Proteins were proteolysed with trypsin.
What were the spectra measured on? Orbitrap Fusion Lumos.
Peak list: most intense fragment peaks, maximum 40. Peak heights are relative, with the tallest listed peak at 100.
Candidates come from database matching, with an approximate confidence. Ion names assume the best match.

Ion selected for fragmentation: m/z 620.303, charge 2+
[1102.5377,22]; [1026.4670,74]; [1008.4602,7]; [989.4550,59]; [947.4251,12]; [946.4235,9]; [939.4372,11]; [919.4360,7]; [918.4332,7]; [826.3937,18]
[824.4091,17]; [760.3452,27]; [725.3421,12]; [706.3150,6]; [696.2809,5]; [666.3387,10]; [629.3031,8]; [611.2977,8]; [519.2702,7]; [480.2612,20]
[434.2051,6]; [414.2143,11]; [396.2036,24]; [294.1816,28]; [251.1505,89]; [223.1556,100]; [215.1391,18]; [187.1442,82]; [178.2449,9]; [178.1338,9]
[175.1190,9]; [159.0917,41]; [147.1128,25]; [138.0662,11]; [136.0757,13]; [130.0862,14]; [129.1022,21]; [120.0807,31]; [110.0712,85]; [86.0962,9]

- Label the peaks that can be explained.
  147.1128 y1, 294.1816 y2, 480.2612 y3, 611.2977 y4, 725.3421 y6, 826.3937 y7, 989.4550 y8, 1102.5377 y9, 251.1505 b2, 414.2143 b3, 629.3031 b6, 760.3452 b7, 946.4235 b8, 129.1022 y1-H2O, 130.0862 y1-NH3, 396.2036 b3-H2O, 223.1556 a2, 918.4332 a8, 86.0962 imm(L/I), 110.0712 imm(H), 120.0807 imm(F), 136.0757 imm(Y), 159.0917 imm(W), 919.4360 a8 isotope

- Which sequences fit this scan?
  HLYTGGMWFK
Conf.: 0.99

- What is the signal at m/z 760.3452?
  m/z 760.3452 represents b7, namely the first 7 residues (HLYTGGM), charge 1+.